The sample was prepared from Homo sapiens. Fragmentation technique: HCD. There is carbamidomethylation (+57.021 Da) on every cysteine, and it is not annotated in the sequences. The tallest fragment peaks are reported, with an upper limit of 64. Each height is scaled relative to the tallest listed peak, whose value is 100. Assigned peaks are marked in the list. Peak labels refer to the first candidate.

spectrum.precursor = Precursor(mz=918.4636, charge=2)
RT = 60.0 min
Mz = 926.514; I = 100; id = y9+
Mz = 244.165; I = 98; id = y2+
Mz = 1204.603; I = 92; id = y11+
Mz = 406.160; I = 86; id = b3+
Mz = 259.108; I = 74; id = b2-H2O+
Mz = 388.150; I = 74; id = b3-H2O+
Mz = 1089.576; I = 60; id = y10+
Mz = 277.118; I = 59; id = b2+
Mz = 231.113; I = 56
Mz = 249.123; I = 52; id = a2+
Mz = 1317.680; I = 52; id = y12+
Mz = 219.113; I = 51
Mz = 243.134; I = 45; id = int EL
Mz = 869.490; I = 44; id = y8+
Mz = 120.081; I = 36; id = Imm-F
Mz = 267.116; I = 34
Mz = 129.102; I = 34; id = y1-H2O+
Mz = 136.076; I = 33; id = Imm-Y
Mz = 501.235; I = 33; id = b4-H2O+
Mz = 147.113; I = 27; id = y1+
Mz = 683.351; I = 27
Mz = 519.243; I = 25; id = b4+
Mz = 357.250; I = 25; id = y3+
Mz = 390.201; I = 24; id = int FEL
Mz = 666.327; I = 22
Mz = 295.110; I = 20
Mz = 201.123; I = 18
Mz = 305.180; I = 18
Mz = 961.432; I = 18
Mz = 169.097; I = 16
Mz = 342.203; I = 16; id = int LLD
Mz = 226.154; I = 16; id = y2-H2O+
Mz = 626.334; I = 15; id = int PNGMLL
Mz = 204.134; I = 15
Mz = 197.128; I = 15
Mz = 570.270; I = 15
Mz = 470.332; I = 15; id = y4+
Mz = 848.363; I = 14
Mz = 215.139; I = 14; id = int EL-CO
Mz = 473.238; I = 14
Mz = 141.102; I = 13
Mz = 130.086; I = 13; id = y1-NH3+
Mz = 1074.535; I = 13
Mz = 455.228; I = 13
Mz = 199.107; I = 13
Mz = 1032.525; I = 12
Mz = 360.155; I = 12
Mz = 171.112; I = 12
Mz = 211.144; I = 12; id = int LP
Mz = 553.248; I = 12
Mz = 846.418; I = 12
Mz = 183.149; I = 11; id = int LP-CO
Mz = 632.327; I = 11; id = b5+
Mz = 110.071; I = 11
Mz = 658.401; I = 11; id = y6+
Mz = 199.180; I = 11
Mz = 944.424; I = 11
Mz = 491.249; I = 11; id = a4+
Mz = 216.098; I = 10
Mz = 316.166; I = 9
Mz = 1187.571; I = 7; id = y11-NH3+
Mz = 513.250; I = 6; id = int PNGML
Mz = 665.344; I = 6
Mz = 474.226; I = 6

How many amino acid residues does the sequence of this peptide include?
Length: 16 residues.

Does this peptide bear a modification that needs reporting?
Nope.

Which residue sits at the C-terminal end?
Lysine, K.

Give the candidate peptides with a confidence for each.
EFELLDYGPNGMLLPK
How sure: 0.99
Close rivals: -

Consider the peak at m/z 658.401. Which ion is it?
The annotation at m/z 658.401 is y6+, which stands for the last 6 residues (GMLLPK), charge 1+.

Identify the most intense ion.
m/z 926.514 = y9+; the last 9 residues (GPNGMLLPK), charge 1+.

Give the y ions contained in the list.
y1, y2, y3, y4, y6, y8, y9, y10, y11 and y12.